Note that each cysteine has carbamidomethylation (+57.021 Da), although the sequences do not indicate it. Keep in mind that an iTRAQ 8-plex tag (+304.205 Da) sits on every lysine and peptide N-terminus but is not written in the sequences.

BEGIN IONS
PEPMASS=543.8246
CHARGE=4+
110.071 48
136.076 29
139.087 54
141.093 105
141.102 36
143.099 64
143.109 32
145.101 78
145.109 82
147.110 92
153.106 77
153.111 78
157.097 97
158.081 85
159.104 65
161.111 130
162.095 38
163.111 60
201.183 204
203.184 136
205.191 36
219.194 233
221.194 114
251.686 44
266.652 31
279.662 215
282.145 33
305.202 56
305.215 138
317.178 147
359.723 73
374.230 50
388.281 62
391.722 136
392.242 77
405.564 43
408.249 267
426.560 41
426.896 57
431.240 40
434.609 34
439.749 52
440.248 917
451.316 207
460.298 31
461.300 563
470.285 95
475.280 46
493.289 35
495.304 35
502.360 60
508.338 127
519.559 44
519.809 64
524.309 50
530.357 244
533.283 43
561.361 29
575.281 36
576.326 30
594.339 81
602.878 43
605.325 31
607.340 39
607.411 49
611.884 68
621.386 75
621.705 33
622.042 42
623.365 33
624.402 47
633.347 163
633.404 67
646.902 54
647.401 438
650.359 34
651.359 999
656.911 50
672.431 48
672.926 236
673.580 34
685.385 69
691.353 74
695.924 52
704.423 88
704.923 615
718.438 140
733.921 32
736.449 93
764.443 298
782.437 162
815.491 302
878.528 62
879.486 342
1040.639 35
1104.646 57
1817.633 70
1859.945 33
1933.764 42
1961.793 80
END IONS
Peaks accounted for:
y1 +K	451.316
y3 +SM[Oxidation]	685.385
y4 +P	782.437
y4 2+	391.722
y5 +P	879.486
y5 2+	440.248
y7 2+ +PK	704.923
y7 3+	470.285
b1 +S	392.242
b2 +T	493.289
b3 +T	594.339
b4 +G	651.359
b5 +L	764.443
b7 2+ +PK	647.401
b8 2+ +P	695.924
y3-CH4SO	621.386
y4-CH4SO	718.438
y4-CH4SO 2+	359.723
y5-CH4SO	815.491
y5-CH4SO 2+	408.249
y5-H2O 2+	431.240
y7-CH4SO 2+	672.926
b2-H2O	475.280
b3-H2O	576.326
b4-H2O	633.347
a4	623.365
a5	736.449
int(PPS)	282.145
int(PK-CO)	502.360
int(PK)	530.357
whole tag	305.215
Assignment: STTGLPKPPSM[Oxidation]K 0.99
PTMs: oxidation on M11
Monoisotopic mass: 2171.2752 Da
Error: -2.7 ppm
Share of listed intensity explained: 56%

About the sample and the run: Sample origin: Phaeodactylum tricornutum. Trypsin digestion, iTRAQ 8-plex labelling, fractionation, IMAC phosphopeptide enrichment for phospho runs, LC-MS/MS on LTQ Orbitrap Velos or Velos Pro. The sample: material: cells; fraction: fraction 1. Measured on LTQ Orbitrap Velos.